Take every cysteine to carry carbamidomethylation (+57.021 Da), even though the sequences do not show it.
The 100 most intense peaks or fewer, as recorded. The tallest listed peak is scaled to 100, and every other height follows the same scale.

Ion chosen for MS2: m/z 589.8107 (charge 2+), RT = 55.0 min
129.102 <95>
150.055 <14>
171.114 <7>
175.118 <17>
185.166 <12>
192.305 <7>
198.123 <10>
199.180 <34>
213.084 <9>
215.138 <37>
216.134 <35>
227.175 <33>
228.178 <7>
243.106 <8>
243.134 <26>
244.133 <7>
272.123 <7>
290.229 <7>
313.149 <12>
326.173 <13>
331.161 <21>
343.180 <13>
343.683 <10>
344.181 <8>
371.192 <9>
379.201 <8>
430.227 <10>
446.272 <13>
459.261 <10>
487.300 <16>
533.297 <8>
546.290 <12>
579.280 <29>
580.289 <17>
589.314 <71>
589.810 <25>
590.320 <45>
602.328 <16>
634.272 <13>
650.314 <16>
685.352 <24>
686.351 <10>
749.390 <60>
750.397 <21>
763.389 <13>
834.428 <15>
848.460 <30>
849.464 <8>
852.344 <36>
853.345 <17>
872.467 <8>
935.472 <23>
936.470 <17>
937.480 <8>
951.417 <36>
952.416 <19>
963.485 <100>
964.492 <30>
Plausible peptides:
* SKDVFDQLAR (firm, 99%)
Chemical formula: C51H83N15O17
Mass error: -1.9 ppm
Share of listed intensity explained: 34%
Bonds covered: 7 of 9
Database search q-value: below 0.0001
Precursor neutral mass: 1177.607 Da
Residues the ladder does not order: Q7-A9
Identified fragments: 175.118 y1, 198.123 b2-H2O, 216.134 b2, 313.149 b3-H2O, 331.161 b3, 430.227 b4, 487.300 y4, 546.290 y9^2, 589.810 precursor^2, 602.328 y5, 749.390 y6, 750.397 y6 iso1, 848.460 y7, 849.464 y7 iso1, 963.485 y8, 964.492 y8 iso1

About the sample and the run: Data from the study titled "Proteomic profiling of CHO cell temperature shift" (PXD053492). The analysed material came from Cricetulus griseus. Sample conditions: strain: CHO-K1 (monoclonal antibody producing); material: cells; medium: SFM-II; treatment: 37 °C (no shift). Protease used: trypsin. Instrument: Orbitrap Eclipse (fragmentation by HCD).